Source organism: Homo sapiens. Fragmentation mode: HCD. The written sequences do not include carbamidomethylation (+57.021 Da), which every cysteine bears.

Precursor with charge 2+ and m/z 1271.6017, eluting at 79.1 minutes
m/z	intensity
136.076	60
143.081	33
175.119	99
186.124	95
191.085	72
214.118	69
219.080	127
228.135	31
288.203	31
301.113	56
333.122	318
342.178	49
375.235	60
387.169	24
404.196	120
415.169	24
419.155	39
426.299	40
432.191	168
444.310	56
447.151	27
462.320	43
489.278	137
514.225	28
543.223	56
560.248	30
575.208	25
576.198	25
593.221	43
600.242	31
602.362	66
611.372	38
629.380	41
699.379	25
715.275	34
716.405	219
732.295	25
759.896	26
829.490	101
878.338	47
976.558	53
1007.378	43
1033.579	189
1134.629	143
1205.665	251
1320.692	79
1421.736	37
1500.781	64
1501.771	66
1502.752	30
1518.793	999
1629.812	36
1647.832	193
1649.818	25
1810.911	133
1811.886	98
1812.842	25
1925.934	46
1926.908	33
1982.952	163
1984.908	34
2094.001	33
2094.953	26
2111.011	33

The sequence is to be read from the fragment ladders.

The precursor m/z of 1271.6017 at charge 2+ translates to a neutral mass of 2541.189 Da.

y series, read from the C-terminus, starting from water plus a proton (19.018):
y1 175.119: +156.101 = R
y2 288.203: +113.084 = L/I
y3 375.235: +87.032 = S
y4 489.278: +114.043 = N
y5 602.362: +113.084 = L/I
y6 716.405: +114.043 = N
y7 829.490: +113.085 = L/I
y8 976.558: +147.068 = F
y9 1033.579: +57.021 = G
y10 1134.629: +101.050 = T
y11 1205.665: +71.036 = A
y12 1320.692: +115.027 = D
y13 1421.736: +101.044 = T
y14 1518.793: +97.057 = P
y15 1647.832: +129.039 = E
y16 1810.911: +163.079 = Y
y17 1925.934: +115.023 = D
y18 1982.952: +57.018 = G
y19 2111.011: +128.059 = Q
From the last y ion up to MH+: 431.19 = a stretch that the mass alone does not identify

b ladder, starting at 1.007 for a proton, read from the N-terminus:
b2 219.080: +218.073 = maybe A + M(+15.99), or M + S; order not shown
b3 333.122: +114.042 = N
b4 432.191: +99.069 = V
b5 560.248: +128.057 = Q
b7 732.295: +172.047 = maybe D + G; order not shown

The steps fix {218.073}NVQGDYEPTDATGFLNLNSLR, where a mass stands for residues that they leave open. Mass does not tell L from I, so L stands for either.

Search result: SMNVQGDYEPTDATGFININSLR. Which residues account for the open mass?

The gap of 218.073 is SM, calculated 218.073.
The whole peptide comes to 2541.181 Da, against 2541.189 measured.

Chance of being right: 99%
Fragment assignments:
136.076  immonium Y
175.119  y1
186.124  internal NV-CO
191.085  a2
214.118  internal NV
219.080  b2
228.135  internal VQ
288.203  y2
301.113  internal QGD
333.122  b3
342.178  internal NVQ
375.235  y3
404.196  a4
415.169  b4-NH3
432.191  b4
489.278  y4
543.223  b5-NH3
560.248  b5
600.242  b6-NH3
602.362  y5
699.379  y6-NH3
715.275  b7-NH3
716.405  y6
732.295  b7
759.896  y14 2+
829.490  y7
878.338  b8-NH3
976.558  y8
1007.378  b9-NH3
1033.579  y9
1134.629  y10
1205.665  y11
1320.692  y12
1421.736  y13
1500.781  y14-H2O
1501.771  y14-NH3
1518.793  y14
1629.812  y15-H2O
1647.832  y15
1810.911  y16
1925.934  y17
1982.952  y18
2111.011  y19